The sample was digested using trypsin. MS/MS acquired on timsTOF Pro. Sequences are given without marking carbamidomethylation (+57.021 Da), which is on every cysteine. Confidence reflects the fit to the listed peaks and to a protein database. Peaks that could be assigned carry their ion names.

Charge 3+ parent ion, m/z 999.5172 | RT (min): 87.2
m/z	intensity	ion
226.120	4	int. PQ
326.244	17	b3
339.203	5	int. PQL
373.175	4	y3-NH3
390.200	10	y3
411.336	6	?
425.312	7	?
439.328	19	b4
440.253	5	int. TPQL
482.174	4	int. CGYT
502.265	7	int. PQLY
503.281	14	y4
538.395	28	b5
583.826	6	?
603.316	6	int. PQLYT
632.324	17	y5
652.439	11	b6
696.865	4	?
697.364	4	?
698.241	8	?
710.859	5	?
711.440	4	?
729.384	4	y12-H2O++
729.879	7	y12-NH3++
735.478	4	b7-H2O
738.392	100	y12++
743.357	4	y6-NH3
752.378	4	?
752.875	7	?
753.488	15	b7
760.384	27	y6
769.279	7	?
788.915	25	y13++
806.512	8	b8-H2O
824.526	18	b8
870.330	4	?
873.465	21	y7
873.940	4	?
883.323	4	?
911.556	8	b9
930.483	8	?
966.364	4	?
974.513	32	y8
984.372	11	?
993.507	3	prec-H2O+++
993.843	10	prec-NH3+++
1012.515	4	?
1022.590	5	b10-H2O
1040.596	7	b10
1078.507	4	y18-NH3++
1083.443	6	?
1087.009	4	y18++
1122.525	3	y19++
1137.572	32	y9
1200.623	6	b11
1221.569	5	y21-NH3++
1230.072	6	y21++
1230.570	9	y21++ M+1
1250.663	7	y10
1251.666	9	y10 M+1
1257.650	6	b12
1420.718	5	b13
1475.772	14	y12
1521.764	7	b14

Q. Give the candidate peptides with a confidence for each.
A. VILLVNTASECGYTPQLYTLQELQDK
Posterior probability: 99%